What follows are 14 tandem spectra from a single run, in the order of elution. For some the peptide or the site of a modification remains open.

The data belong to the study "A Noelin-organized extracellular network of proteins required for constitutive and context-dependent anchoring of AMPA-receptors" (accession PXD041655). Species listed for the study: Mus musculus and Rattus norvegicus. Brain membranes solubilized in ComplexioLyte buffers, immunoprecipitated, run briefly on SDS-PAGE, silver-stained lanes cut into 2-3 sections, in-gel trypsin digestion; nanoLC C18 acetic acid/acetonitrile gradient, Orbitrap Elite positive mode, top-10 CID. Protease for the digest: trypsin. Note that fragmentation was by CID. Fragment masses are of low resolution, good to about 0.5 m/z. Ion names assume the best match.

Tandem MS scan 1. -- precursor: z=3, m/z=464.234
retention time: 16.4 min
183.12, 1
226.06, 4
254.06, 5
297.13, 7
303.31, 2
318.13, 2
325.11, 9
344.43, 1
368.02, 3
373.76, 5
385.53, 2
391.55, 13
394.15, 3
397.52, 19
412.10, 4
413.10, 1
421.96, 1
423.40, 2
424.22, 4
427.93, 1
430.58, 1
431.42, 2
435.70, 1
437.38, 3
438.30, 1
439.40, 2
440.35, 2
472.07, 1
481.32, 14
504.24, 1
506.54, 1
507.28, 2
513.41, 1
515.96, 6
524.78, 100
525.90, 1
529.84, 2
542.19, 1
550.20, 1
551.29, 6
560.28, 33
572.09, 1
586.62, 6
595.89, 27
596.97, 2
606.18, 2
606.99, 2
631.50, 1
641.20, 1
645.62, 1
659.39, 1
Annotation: 303.31 y2, 373.76 y6++, 424.22 y7++, 481.32 y8++, 524.78 y9++, 560.28 y10++, 595.89 y11++, 397.52 y11+++, 431.42 b9++, 391.55 y11-H2O+++, 254.06 b3-H2O, 325.11 b4-H2O, 412.10 b5-H2O, 413.10 b5-H2O isotope
Peptide call: EAAASNTN[Deamidated]TLNRK
ID confidence: tentative, 60%
Also possible: EAAASNTNTLN[Deamidated]RK (doubtful, 30%)

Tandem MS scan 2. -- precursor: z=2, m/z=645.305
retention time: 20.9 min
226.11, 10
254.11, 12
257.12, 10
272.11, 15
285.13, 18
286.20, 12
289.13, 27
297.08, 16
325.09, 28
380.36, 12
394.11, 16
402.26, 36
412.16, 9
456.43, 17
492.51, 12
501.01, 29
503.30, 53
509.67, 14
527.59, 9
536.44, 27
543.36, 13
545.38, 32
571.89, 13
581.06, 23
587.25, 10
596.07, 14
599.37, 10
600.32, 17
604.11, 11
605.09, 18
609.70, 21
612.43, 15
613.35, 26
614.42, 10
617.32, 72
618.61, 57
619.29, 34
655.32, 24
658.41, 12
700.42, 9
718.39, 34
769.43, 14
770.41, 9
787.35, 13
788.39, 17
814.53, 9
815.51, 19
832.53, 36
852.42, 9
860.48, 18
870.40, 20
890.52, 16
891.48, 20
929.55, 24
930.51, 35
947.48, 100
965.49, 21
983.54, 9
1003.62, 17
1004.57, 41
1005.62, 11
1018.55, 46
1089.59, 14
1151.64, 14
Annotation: 289.13 y2, 402.26 y3, 503.30 y4, 617.32 y5, 718.39 y6, 832.53 y7, 947.48 y8, 1018.55 y9, 1089.59 y10, 545.38 y10++, 272.11 b3, 787.35 b8, 599.37 y5-H2O, 600.32 y5-NH3, 700.42 y6-H2O, 254.11 b3-H2O, 325.09 b4-H2O, 655.32 b7-H2O, 870.40 b9-H2O, 983.54 b10-H2O
Peptide call: EAAAS[Formyl]NTNTLNR
ID confidence: fairly confident, 90%
Also possible: n/a

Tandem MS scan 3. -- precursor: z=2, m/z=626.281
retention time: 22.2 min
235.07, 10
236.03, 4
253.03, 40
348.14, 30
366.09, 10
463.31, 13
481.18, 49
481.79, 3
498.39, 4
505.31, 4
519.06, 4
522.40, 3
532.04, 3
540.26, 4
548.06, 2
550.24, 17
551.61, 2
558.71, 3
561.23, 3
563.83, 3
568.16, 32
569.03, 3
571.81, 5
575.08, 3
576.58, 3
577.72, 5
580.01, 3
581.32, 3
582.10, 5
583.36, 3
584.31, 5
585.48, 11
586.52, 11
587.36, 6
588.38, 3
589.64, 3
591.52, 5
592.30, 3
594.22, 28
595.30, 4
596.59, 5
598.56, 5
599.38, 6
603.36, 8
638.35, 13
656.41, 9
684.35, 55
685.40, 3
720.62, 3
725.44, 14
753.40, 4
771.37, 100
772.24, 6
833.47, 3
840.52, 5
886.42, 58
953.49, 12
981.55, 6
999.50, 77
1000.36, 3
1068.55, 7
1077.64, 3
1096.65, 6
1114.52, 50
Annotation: 684.35 y6, 771.37 y7, 886.42 y8, 999.50 y9, 1114.52 y10, 253.03 b2, 366.09 b3, 481.18 b4, 568.16 b5, 833.47 b8, 753.40 y7-H2O, 981.55 y9-H2O, 235.07 b2-H2O, 348.14 b3-H2O, 463.31 b4-H2O, 550.24 b5-H2O, 540.26 a5, 569.03 b5 isotope, 685.40 y6 isotope, 772.24 y7 isotope, 1000.36 y9 isotope
Peptide call: HDIDSPPAS[Formyl]ER
ID confidence: fairly confident, 85%
Also possible: n/a

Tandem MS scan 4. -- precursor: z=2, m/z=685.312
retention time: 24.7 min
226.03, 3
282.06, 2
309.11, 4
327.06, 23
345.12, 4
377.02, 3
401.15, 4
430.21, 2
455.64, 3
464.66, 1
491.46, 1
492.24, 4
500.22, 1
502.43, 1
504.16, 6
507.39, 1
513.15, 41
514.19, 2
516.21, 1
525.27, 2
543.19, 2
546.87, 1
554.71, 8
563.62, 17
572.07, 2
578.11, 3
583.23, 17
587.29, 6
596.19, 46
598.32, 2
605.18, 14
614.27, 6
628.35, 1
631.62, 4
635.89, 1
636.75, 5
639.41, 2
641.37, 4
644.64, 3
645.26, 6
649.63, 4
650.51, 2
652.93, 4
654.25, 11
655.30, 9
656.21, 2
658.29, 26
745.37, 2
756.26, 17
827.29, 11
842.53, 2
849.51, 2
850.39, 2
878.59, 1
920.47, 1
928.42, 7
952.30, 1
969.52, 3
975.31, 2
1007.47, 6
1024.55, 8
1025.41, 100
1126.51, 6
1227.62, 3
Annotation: 377.02 y3, 492.24 y4, 756.26 y6, 827.29 y7, 928.42 y8, 1025.41 y9, 513.15 y9++, 1126.51 y10, 563.62 y10++, 1227.62 y11, 345.12 b4, 543.19 b6, 614.27 b7, 455.64 y8-H2O++, 1007.47 y9-H2O, 504.16 y9-H2O++, 554.71 y10-H2O++, 605.18 y11-H2O++, 226.03 b3-H2O, 327.06 b4-H2O, 525.27 b6-H2O, 596.19 b7-H2O, 975.31 b10-H2O
Peptide call: AATTPTATYN[Deamidated]SDR
ID confidence: confident, 98%
Also possible: n/a

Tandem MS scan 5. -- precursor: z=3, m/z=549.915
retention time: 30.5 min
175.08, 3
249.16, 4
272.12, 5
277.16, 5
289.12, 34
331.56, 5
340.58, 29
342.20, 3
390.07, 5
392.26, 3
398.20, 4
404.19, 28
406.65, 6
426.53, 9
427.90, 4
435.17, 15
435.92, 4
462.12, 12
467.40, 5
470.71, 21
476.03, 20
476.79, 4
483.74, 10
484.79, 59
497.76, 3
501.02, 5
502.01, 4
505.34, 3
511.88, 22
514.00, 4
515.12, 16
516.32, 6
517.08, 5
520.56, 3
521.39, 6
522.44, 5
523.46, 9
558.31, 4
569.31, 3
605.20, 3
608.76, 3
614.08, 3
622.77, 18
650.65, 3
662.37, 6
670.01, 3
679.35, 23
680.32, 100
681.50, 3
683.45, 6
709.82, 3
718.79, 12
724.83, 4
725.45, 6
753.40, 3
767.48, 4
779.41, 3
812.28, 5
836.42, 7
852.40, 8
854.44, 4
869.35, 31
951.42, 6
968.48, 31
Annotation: 175.08 y1, 289.12 y2, 404.19 y3, 680.32 y5, 340.58 y5++, 779.41 y6, 836.42 y7, 718.79 y12++, 767.48 y13++, 511.88 y13+++, 342.20 b6++, 812.28 b7, 869.35 b8, 435.17 b8++, 968.48 b9, 484.79 b9++, 558.31 b10++, 622.77 b11++, 272.12 y2-NH3, 662.37 y5-H2O, 852.40 b8-NH3, 476.03 b9-H2O++, 426.53 b8-H2O++ or b8-NH3++, 681.50 y5 isotope
Peptide call: NPARDEEGVFEN[Deamidated]NR
ID confidence: fairly confident, 90%
Also possible: NPARDEEGVFENN[Deamidated]R (doubtful, 5%)

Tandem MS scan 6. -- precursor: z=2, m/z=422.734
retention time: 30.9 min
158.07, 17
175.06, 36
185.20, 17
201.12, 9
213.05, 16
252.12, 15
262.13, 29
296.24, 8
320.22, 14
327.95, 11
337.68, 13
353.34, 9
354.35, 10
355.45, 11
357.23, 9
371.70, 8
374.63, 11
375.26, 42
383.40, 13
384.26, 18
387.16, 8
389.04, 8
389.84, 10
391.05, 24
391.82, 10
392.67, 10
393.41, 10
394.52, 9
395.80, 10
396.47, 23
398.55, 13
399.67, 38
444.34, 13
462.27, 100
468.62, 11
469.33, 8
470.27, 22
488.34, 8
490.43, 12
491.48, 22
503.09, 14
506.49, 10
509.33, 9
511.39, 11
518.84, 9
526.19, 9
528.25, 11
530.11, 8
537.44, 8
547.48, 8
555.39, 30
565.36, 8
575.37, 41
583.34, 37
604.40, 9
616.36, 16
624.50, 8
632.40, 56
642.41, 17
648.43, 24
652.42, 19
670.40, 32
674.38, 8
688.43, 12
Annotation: 175.06 y1, 262.13 y2, 375.26 y3, 462.27 y4, 185.20 b1, 470.27 b4, 583.34 b5, 670.40 b6, 158.07 y1-NH3, 357.23 y3-H2O, 565.36 b5-H2O, 642.41 y6-H2O or a6
Peptide call: [Formyl]-RPTSLSR
ID confidence: leaning, 80%
Also possible: n/a

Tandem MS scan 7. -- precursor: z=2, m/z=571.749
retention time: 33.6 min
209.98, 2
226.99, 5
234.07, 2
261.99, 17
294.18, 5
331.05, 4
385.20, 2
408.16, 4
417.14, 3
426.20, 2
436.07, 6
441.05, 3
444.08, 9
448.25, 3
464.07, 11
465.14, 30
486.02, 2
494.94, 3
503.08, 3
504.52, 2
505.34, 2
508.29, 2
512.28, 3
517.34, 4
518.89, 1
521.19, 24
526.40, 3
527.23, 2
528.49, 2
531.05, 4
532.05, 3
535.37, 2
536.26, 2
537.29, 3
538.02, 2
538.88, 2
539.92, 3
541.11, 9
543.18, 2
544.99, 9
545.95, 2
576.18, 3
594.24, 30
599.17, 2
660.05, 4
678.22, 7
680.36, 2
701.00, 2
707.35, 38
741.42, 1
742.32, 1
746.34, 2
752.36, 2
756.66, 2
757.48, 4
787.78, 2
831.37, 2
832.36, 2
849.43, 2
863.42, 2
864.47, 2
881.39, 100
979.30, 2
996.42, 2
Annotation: 294.18 y2, 465.14 y4, 594.24 y5, 707.35 y6, 881.39 y7, 261.99 b2, 436.07 b3, 678.22 b5, 448.25 y4-NH3, 576.18 y5-H2O, 521.19 y8++ or a4
Peptide call: TC[Carbamidomethyl]C[Propionamide]LEGNFK
ID confidence: fairly confident, 90%
Also possible: n/a

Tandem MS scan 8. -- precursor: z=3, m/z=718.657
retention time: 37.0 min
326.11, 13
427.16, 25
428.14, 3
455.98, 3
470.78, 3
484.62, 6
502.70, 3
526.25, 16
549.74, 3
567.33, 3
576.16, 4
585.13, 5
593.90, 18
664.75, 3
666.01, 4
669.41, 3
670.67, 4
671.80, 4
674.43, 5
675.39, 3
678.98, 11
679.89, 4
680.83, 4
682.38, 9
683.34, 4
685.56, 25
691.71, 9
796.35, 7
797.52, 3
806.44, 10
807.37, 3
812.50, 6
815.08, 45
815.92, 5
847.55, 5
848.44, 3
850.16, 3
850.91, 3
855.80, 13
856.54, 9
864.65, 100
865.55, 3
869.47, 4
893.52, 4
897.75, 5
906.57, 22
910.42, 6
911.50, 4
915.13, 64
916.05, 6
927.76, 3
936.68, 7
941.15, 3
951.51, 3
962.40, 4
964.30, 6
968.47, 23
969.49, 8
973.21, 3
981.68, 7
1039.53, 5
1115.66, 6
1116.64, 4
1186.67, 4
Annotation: 326.11 y2, 427.16 y3, 526.25 y4, 682.38 y5, 796.35 y6, 910.42 y7, 1039.53 y8, 1186.67 y9, 593.90 y9++, 671.80 y11++, 812.50 b7, 869.47 b8, 968.47 b9, 1115.66 b10, 815.08 b14++, 864.65 b15++, 915.13 b16++, 855.80 b15-H2O++ or b15-NH3++, 428.14 y3 isotope, 797.52 y6 isotope, 911.50 y7 isotope, 969.49 b9 isotope, 1116.64 b10 isotope
Peptide call: NPARDEEGVFENNRVTC[Trioxidation]R
ID confidence: fairly confident, 85%
Also possible: n/a

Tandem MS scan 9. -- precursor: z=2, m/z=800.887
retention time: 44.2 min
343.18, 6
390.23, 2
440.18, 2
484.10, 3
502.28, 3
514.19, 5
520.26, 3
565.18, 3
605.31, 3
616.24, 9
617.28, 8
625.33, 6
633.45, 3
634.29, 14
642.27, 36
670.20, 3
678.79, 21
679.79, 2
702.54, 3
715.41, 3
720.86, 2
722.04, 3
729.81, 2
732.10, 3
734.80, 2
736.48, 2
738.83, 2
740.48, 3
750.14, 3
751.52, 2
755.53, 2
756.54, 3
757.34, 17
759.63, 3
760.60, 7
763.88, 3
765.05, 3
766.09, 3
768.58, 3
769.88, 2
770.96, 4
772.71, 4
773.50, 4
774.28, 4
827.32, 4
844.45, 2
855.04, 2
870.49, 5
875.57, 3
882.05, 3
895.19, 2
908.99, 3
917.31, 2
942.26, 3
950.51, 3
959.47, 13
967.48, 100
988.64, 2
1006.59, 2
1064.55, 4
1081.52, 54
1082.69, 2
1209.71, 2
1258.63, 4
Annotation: 343.18 y3, 514.19 y5, 642.27 y6, 757.34 y7, 870.49 y8, 967.48 y9, 1081.52 y10, 1209.71 y11, 605.31 y11++, 678.79 y12++, 520.26 b4, 634.29 b5, 844.45 b7, 959.47 b8, 1258.63 b11, 440.18 y4-NH3, 625.33 y6-NH3, 950.51 y9-NH3, 1064.55 y10-NH3, 502.28 b4-H2O, 616.24 b5-H2O, 827.32 b7-NH3, 1082.69 y10 isotope
Peptide call: [Formyl]-TDFKNPIDQGNPAR
ID confidence: leaning, 70%
Also possible: T[Formyl]DFKNPIDQGNPAR (doubtful, 15%)

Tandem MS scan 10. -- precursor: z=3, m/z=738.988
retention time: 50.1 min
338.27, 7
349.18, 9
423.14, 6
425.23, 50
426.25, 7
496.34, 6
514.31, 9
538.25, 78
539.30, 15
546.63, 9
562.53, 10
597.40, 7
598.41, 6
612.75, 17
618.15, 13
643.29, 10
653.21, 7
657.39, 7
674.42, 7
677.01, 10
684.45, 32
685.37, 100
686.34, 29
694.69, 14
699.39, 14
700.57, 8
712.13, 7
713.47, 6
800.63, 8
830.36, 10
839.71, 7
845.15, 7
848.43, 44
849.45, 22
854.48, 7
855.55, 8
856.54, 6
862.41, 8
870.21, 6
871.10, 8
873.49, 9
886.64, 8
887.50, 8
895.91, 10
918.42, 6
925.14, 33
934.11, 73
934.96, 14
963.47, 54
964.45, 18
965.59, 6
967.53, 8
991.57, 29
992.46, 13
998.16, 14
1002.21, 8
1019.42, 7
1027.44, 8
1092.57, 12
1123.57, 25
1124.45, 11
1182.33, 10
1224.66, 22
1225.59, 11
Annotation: 338.27 y2, 425.23 y3, 538.25 y4, 685.37 y5, 848.43 y6, 963.47 y7, 1123.57 y8, 562.53 y8++, 1224.66 y9, 612.75 y9++, 934.11 y15++, 998.16 y16++, 349.18 b3, 862.41 b8, 991.57 b9, 496.34 b9++, 1092.57 b10, 546.63 b10++, 684.45 b12++, 895.91 b15++, 925.14 y15-H2O++, 830.36 y6-H2O or b14-H2O++, 426.25 y3 isotope, 539.30 y4 isotope, 686.34 y5 isotope, 849.45 y6 isotope, 964.45 y7 isotope, 992.46 b9 isotope, 1124.45 y8 isotope, 1225.59 y9 isotope
Peptide call: YGKPGC[Propionamide]NAETC[Carbamidomethyl]DYFLSYR
ID confidence: leaning, 70%
Also possible: n/a

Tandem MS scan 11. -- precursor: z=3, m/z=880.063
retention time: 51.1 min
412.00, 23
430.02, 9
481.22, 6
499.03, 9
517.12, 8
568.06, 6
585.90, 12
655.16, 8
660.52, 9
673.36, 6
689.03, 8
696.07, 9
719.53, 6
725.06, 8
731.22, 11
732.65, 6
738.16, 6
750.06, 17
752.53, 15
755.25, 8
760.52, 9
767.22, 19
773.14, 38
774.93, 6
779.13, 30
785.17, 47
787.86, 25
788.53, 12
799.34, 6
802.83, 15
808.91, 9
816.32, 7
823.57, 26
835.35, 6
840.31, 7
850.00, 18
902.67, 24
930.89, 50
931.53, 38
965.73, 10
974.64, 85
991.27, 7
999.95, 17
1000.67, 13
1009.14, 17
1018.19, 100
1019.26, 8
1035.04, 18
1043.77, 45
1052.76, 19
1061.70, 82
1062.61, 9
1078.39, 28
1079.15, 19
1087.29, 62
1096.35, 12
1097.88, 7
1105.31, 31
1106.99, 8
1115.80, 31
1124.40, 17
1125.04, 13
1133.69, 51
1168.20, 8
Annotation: 752.53 y13++, 787.86 y14++, 823.57 y15++, 902.67 y17++, 930.89 y18++, 974.64 y19++, 1018.19 y20++, 1061.70 y21++, 1105.31 y22++, 785.17 y24+++, 808.91 y25+++, 517.12 b6, 835.35 b10, 430.02 b5 or y7++, 660.52 b16++ or y11++, 1133.69 y9 or y23++
Peptide call: C[Pyro-carbamidomethyl]AASGSSSSGSAAAALDADC[Carbamidomethyl]SLKQNLR
ID confidence: doubtful, 35%
Also possible: n/a

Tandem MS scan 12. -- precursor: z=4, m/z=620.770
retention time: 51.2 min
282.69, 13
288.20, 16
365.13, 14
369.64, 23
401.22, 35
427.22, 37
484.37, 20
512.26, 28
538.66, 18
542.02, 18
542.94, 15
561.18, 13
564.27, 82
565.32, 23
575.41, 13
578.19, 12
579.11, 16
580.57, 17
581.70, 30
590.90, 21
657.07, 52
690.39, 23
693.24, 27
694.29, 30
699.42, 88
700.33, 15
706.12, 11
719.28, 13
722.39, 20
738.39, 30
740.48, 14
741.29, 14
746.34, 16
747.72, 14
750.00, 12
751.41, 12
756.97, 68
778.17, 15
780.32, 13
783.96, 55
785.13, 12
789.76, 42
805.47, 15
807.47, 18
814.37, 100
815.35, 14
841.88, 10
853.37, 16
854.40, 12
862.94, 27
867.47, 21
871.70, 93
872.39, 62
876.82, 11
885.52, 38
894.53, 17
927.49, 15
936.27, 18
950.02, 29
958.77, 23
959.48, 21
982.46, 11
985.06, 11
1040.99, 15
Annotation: 288.20 y2, 401.22 y3, 564.27 y4, 282.69 y4++, 780.32 y6, 867.47 y7, 982.46 y8, 699.42 y11++, 756.97 y12++, 814.37 y13++, 871.70 y14++, 581.70 y14+++, 936.27 y15++, 985.06 y16++, 657.07 y16+++, 789.76 y19+++, 365.13 b3, 512.26 b4, 738.39 b6, 369.64 b6++, 853.37 b7, 427.22 b7++, 750.00 b12++, 807.47 b13++, 894.53 b15++, 958.77 b16++, 694.29 b17+++, 885.52 b15-H2O++, 950.02 b16-H2O++, 565.32 y4 isotope
Peptide call: INHFPEDN[Deamidated]DYDHDSSEYLLR
ID confidence: fairly confident, 95%
Also possible: n/a

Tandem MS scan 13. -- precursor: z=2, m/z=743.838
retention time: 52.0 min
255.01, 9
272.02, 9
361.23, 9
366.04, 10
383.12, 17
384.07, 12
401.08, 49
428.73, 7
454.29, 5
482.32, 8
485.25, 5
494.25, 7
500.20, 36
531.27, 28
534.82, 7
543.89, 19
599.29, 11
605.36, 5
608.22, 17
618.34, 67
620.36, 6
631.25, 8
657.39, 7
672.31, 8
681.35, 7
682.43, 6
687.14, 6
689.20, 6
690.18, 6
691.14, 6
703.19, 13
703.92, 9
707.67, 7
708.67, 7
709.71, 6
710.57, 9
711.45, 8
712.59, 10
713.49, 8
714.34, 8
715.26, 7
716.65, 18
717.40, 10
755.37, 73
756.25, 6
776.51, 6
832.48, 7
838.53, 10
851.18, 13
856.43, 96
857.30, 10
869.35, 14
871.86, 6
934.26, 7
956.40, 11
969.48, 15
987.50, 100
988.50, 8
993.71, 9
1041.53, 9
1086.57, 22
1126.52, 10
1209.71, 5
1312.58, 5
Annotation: 361.23 y2, 531.27 y4, 618.34 y5, 755.37 y6, 856.43 y7, 428.73 y7++, 987.50 y8, 494.25 y8++, 1086.57 y9, 543.89 y9++, 608.22 y10++, 272.02 b2, 401.08 b3, 500.20 b4, 631.25 b5, 869.35 b7, 956.40 b8, 1126.52 b10, 1312.58 b11, 838.53 y7-H2O, 969.48 y8-H2O, 485.25 y8-H2O++, 534.82 y9-H2O++, 599.29 y10-H2O++, 255.01 b2-NH3, 383.12 b3-H2O, 482.32 b4-H2O, 756.25 y6 isotope, 857.30 y7 isotope, 988.50 y8 isotope
Peptide call: [Formyl]-NEEVMTHSGLWR
ID confidence: leaning, 80%
Also possible: n/a

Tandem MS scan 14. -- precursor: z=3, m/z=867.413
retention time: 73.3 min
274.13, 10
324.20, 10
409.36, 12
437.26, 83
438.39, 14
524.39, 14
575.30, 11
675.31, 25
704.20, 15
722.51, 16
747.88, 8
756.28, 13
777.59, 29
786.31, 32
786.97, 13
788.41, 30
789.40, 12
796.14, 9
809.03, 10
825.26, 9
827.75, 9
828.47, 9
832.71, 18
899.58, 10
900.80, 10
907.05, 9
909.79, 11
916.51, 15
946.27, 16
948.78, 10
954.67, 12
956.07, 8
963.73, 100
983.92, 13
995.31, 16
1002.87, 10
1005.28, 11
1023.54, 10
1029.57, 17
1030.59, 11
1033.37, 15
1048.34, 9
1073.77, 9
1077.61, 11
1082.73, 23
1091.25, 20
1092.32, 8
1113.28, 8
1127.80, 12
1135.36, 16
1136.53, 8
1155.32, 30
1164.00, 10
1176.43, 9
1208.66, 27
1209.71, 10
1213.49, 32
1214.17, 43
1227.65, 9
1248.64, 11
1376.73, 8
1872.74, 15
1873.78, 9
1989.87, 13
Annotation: 274.13 y2, 437.26 y3, 524.39 y4, 675.31 y5, 788.41 y6, 916.51 y7, 1029.57 y8, 1176.43 y9, 324.20 b3, 722.51 b7, 1077.61 b10, 1208.66 b11, 786.31 b14++, 907.05 b16++, 963.73 b17++, 1164.00 b20++, 1213.49 b21++, 777.59 b14-H2O++, 954.67 b17-H2O++, 1155.32 b20-H2O++, 409.36 a4, 1073.77 b19-H2O++ or y18-H2O++, 1082.73 b19++ or y18++, 438.39 y3 isotope, 789.40 y6 isotope, 1030.59 y8 isotope, 1209.71 b11 isotope
Peptide call: IPLIPSTPEEMSEM[Oxidation]LQLC[Trioxidation]SYVR
ID confidence: leaning, 80%
Also possible: IPLIPSTPEEM[Oxidation]SEMLQLC[Trioxidation]SYVR (doubtful, 10%)